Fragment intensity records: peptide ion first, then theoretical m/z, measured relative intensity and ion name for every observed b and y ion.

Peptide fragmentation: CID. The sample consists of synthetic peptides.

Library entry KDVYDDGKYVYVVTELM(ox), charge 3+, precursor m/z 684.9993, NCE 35
944.47,100 b16^2
772.89,49 b13^2
887.93,34 b15^2
723.35,24 b12^2
509.23,14 y4
592.29,14 b10^2
823.41,13 b14^2
608.30,11 y5
774.37,11 y13^2
673.82,9 b11^2
870.43,9 y7
279.14,8 y2
621.29,4 b5
707.36,4 y6
343.20,2 b3
408.18,2 y3
506.26,2 b4
630.83,2 y10^2
659.34,2 y11^2
736.31,2 b6
855.90,2 y14^2
962.95,2 y16^2
542.75,1 b9^2
921.43,1 b8
969.50,1 y8

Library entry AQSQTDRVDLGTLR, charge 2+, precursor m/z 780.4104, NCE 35
1001.46,100 b9
559.36,95 y5
465.28,25 y8^2
674.38,16 y6
929.55,10 y8
1385.70,6 b13
680.86,5 y12^2
443.72,3 b8^2
446.27,3 y4
886.44,3 b8
1114.55,3 b10
522.79,2 y9^2
631.27,2 b6
773.45,2 y7
787.37,2 b7
1171.57,2 b11
1272.62,2 b12
516.24,1 b5
637.35,1 y11^2
744.89,1 y13^2

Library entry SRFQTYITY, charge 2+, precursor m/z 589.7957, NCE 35
896.46,100 b7
499.26,63 b8^2
283.13,62 y2
997.51,44 b8
783.38,26 b6
182.08,15 y1
396.21,15 y3
620.32,9 b5
519.27,7 b4
559.28,7 y4
448.73,6 b7^2
660.32,5 y5
935.45,3 y7
244.14,2 b2
392.19,1 b6^2

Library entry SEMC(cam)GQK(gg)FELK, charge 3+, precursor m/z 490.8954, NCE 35
627.80,100 y9^2
562.28,19 y8^2
217.08,16 b2
482.27,9 y7^2
536.31,7 y4
260.20,6 y2
389.24,6 y3
692.32,6 y10^2
606.24,5 b9^2
468.19,3 b7^2
693.23,3 b6
453.76,2 y6^2
508.15,2 b4
565.17,2 b5
778.45,2 y5
963.53,2 y7
348.12,1 b3
662.79,1 b10^2

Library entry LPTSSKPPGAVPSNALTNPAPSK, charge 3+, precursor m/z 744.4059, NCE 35
598.82,100 y12^2
1035.58,86 b11
1196.63,49 y12
1011.04,40 y21^2
518.30,30 b11^2
827.46,28 y8
714.38,25 y7
1012.54,24 y10
951.01,22 b20^2
331.20,19 y3
809.43,15 y17^2
499.29,12 y5
898.50,12 y9
960.51,12 y20^2
613.33,11 y6
614.35,11 b6
936.51,11 b10
702.88,10 b15^2
648.35,8 y13^2
667.36,7 b14^2
866.97,7 b18^2
1099.57,7 y11
1059.56,6 y22^2
610.34,5 b13^2
917.00,5 y19^2
550.29,4 y11^2
712.38,4 y15^2
468.76,3 b10^2
486.26,3 b5
566.82,3 b12^2
873.48,3 y18^2
1043.05,3 b22^2
312.19,2 b3
399.22,2 b4
404.73,2 b8^2
449.75,2 y9^2
711.40,2 b7
759.42,2 b16^2
760.91,2 y16^2
808.46,2 b8
915.49,2 b19^2
999.54,2 b21^2
865.48,1 b9

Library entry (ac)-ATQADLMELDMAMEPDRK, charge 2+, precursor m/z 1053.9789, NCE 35
977.45,100 y8
642.31,64 b6
529.23,56 b5
515.29,52 y4
1334.61,50 y11
789.87,47 y13^2
1092.48,45 y9
1465.65,39 y12
1205.57,38 y10
846.41,34 y7
773.35,32 b7
775.38,29 y6
902.39,26 b8
997.46,24 y17^2
644.34,20 y5
1015.48,20 b9
414.20,17 b4
847.38,17 y14^2
1578.73,14 y13
1693.76,13 y14
1332.58,11 b12
882.90,10 y15^2
1130.50,10 b10
1261.54,9 b11
1764.80,8 y15
343.16,7 b3
303.21,6 y2
980.93,5 b17^2
946.93,4 y16^2
1960.84,4 b17
733.33,3 y12^2
1463.62,2 b13
418.24,1 y3

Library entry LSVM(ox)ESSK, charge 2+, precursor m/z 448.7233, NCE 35
696.32,100 y6
783.36,53 y7
597.25,47 y5
348.67,41 y6^2
201.12,27 b2
392.18,17 y7^2
321.18,9 y3
234.14,6 y2
576.27,4 b5
147.11,2 y1
300.19,2 b3
663.30,2 b6
750.33,2 b7

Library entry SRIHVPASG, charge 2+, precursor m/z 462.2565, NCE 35
593.35,100 b5
331.16,58 y4
381.22,35 b7^2
424.74,16 b8^2
430.23,13 y5
494.28,12 b4
345.71,10 b6^2
761.44,3 b7
163.07,2 y2
297.18,2 b5^2
234.11,1 y3
244.14,1 b2
357.22,1 b3

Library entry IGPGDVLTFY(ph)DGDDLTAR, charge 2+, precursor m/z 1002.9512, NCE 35
1353.54,100 y11
917.90,80 y16^2
1252.49,58 y10
1105.42,45 y9
1466.62,43 y12
747.36,36 y7
1565.69,28 y13
946.41,25 y17^2
862.39,23 y8
575.31,18 y5
1258.54,17 b11
460.29,16 y4
1430.59,13 b13
652.37,12 b7
1545.61,12 b14
440.21,11 b5
900.48,11 b9
539.28,9 b6
1143.51,9 b10
869.37,7 y15^2
690.34,6 y6
347.20,5 y3
783.35,5 y13^2
1658.70,5 b15
753.41,4 b8
1315.56,4 b12
553.21,3 y9^2
626.75,3 y10^2
1680.72,3 y14
1830.78,3 b17
325.19,2 b4
677.27,2 y11^2
840.86,2 y14^2
1759.75,2 b16

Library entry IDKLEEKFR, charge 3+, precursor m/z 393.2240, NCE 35
532.79,100 y8^2
475.28,51 y7^2
290.17,15 y4^2
599.34,9 b5
322.19,8 y2
411.23,7 y6^2
229.12,5 b2
175.12,3 y1
450.28,3 y3
821.45,3 y6
579.32,2 y4
708.37,2 y5
225.64,1 y3^2
357.21,1 b3

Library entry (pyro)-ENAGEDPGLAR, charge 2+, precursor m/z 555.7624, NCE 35
628.34,100 y6
513.31,79 y5
483.18,56 b5
598.21,42 b6
246.16,25 y2
865.37,25 b9
354.14,14 b4
443.22,13 y9^2
297.12,10 b3
814.41,9 y8
936.41,9 b10
757.38,8 y7
175.12,4 y1
359.24,4 y3
500.25,4 y10^2
752.28,4 b8
226.08,3 b2
416.26,3 y4
379.20,2 y7^2
695.26,2 b7
407.71,1 y8^2